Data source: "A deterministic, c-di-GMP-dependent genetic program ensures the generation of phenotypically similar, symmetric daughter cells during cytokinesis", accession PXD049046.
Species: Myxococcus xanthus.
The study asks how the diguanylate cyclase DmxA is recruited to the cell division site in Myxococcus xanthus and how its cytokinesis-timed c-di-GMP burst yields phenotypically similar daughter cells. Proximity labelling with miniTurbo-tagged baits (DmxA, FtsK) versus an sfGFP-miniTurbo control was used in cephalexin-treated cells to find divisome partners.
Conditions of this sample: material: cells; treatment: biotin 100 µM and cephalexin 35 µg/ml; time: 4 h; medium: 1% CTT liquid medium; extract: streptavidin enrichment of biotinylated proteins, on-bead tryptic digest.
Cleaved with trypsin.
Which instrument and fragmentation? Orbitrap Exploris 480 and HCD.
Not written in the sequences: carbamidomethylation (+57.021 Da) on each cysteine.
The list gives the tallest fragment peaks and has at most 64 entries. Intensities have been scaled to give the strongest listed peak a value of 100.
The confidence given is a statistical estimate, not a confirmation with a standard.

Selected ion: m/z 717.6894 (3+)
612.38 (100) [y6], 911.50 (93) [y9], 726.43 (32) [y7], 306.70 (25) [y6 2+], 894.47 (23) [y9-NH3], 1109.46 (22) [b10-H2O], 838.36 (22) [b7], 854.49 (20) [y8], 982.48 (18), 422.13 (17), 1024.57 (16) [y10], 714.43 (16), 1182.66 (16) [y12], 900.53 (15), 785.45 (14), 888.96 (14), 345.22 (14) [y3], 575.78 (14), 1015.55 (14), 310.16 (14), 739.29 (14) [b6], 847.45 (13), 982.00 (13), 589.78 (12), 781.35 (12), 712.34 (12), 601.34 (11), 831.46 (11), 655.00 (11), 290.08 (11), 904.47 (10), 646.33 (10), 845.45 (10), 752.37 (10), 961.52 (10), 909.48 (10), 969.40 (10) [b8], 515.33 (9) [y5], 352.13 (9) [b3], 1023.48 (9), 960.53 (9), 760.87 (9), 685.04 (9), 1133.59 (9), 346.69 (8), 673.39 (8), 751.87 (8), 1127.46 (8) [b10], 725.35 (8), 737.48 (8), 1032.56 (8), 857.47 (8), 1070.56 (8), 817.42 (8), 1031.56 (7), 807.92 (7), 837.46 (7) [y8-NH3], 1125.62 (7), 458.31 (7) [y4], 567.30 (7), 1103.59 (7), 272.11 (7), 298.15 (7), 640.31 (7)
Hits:
1. FGM[Oxidation]MQQVMGTIGQNPGLLGR 0.85
2. FGMM[Oxidation]QQVMGTIGQNPGLLGR 0.15
Formula: C91H151N27O27S3
Theoretical neutral mass: 2150.0435 Da
Precursor mass error: +1.3 ppm
Matched intensity: 49%
Bond coverage: 12 of 19
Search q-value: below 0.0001
Taxon: Myxococcus xanthus
Measured neutral mass: 2150.046 Da
Stretches of unproven order: F1-M3, M4-Q6, G9-T10, L18-R20